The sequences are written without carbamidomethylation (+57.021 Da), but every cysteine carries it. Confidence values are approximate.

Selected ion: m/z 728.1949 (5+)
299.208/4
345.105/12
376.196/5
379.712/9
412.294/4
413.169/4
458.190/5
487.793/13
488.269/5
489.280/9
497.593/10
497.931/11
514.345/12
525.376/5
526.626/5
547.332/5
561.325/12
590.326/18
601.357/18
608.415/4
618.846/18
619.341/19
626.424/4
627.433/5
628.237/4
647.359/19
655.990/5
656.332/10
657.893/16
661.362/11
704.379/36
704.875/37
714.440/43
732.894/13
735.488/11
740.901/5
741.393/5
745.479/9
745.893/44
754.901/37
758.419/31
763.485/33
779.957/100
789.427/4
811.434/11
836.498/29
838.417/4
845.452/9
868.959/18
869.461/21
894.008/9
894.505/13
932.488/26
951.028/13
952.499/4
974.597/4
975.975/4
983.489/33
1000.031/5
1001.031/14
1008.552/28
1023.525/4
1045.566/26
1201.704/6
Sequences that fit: no peptide assigned

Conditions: Sample: Homo sapiens. Which instrument? Q Exactive.